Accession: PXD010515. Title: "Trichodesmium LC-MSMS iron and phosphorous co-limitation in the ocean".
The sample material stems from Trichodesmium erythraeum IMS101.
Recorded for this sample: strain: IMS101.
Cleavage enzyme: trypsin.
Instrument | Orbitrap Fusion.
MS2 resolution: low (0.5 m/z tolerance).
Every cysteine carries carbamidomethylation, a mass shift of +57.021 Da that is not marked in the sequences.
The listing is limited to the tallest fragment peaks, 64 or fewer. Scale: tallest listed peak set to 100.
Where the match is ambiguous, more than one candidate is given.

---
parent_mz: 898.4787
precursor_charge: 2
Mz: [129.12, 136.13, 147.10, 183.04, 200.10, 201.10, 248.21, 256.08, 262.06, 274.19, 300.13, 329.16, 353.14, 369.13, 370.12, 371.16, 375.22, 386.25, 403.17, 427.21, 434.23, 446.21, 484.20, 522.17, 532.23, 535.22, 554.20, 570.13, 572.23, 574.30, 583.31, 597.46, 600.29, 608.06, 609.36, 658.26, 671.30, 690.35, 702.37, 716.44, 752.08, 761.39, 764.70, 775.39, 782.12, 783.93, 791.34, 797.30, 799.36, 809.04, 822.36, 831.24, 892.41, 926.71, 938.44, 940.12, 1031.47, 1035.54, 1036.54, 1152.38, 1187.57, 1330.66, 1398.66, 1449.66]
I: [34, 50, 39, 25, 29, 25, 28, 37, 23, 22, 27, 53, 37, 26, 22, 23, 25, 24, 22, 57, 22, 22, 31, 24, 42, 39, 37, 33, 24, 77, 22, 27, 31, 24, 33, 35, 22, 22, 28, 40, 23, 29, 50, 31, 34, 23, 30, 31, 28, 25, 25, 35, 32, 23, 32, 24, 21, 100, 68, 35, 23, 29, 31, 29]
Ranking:
  KTPASFEPTIDYVVTK (prob. 99%)
Mods: none | Elemental formula: C83H130N18O26 | Precursor mass error: +1.4 ppm | Intensity explained: 26% | Cleavages seen: 9 of 15 | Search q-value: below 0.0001 | Taxon: Trichodesmium erythraeum
Peaks accounted for: 147.10 [y1]; 248.21 [y2]; 446.21 [y4]; 609.36 [y5]; 938.44 [y8]; 1035.54 [y9]; 1398.66 [y12]; 783.93 [y14 2+]; 761.39 [b7]; 1187.57 [b11]; 1449.66 [b13]; 129.12 [y1-H2O]; 136.13 [immonium Y]; 1036.54 [y9 iso1]